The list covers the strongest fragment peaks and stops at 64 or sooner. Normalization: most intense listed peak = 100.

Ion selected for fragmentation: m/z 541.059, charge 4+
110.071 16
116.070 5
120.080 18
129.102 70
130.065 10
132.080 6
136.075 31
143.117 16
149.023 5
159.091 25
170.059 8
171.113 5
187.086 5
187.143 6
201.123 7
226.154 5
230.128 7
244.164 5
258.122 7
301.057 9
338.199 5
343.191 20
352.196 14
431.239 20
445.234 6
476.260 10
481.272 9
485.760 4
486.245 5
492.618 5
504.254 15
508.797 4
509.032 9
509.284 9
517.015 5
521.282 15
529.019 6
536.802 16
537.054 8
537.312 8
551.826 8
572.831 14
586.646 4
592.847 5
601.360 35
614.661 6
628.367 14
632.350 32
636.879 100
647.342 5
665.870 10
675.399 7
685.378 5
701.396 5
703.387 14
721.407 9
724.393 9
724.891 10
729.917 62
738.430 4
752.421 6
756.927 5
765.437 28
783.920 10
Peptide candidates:
- ERAFKAWAVARLSQRFPK (prob. 0.90)
Mods: none | Calculated monoisotopic mass: 2160.2069 Da | Explained intensity: 70% | Protein match: Albumin (ALB, P02768) | Species: Homo sapiens | Residues the ladder does not order: R2-F4, A10-S13, Q14-F16, P17-K18
Ion assignments:
110.071 16 none
116.070 5 none
120.080 18 immonium F
129.102 70 y1-H2O
130.065 10 none
132.080 6 none
136.075 31 none
143.117 16 AV-CO internal
149.023 5 none
159.091 25 immonium W
170.059 8 none
171.113 5 AV internal
187.086 5 none
187.143 6 none
201.123 7 LS internal
226.154 5 y2-H2O
230.128 7 AW-CO internal
244.164 5 y2
258.122 7 AW internal
301.057 9 none
338.199 5 y5²⁺
343.191 20 b6-H2O²⁺
352.196 14 b6²⁺
431.239 20 none
445.234 6 b7²⁺
476.260 10 a4
481.272 9 none
485.760 4 none
486.245 5 b4-H2O
492.618 5 none
504.254 15 b4
508.797 4 y17⁴⁺
509.032 9 none
509.284 9 none
517.015 5 none
521.282 15 b9-H2O²⁺
529.019 6 none
536.802 16 parent-NH3⁴⁺
537.054 8 parent-NH3⁴⁺ iso1
537.312 8 none
551.826 8 y9²⁺
572.831 14 none
586.646 4 none
592.847 5 y10-NH3²⁺
601.360 35 y10²⁺
614.661 6 none
628.367 14 y11-NH3²⁺
632.350 32 b5
636.879 100 y11²⁺
647.342 5 none
665.870 10 none
675.399 7 none
685.378 5 b6-H2O
701.396 5 none
703.387 14 b6
721.407 9 y12-NH3²⁺
724.393 9 none
724.891 10 none
729.917 62 y12²⁺
738.430 4 none
752.421 6 none
756.927 5 y13-NH3²⁺
765.437 28 y13²⁺
783.920 10 none

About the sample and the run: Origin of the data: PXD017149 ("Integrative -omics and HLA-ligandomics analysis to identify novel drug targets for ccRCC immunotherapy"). Sample organism: Homo sapiens. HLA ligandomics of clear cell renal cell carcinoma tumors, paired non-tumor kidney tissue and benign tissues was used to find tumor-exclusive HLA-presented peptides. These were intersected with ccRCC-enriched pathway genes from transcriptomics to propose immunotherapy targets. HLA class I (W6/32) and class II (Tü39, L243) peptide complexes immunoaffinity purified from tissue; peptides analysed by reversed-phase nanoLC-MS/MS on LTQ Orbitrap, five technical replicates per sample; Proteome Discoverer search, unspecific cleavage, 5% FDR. Sample conditions: material: tumor tissue; clinical group: clear cell renal cell carcinoma; extract: HLA class II peptides (Tü39 and L243 immunoprecipitation). Prep note: protease digestion skipped. Run on LTQ Orbitrap, fragmented with HCD.